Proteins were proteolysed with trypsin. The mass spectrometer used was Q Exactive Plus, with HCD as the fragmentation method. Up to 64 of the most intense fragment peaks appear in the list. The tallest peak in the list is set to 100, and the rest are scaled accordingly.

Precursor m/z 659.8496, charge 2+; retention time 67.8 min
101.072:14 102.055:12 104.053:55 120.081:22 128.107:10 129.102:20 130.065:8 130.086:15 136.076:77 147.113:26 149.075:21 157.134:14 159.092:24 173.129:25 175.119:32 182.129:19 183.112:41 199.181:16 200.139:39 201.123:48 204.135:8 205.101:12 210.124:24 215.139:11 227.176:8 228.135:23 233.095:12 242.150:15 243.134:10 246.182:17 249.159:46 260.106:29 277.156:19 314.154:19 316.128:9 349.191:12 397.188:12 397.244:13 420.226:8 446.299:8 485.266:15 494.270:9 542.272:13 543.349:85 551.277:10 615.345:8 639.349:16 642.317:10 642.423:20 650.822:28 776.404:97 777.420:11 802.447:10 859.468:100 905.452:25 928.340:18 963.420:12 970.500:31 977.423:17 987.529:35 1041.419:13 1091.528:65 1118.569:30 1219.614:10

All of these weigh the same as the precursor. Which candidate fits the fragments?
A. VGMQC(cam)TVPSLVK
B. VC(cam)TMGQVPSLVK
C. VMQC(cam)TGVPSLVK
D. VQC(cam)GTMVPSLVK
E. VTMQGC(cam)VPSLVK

Option E. Ion matches (b and y): 6 for A, 7 for B, 6 for C, 7 for D and 12 for E.

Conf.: secure, 99%
Fragment ions:
  859.468 y8
  543.349 y5
  104.053 imm(M)
  201.123 b2
  183.112 b2-H2O
  987.529 y9
  970.500 y9-NH3
  1118.569 y10
  147.113 y1
  173.129 a2
  642.423 y6
  129.102 y1-H2O
  314.154 b3-H2O
  246.182 y2
  130.086 y1-NH3
  485.266 y9-H2O++
  101.072 imm(Q)
  397.244 VPSL internal
  1219.614 y11
  551.277 y10-NH3++
  802.447 y7
  494.270 y9++
  446.299 y4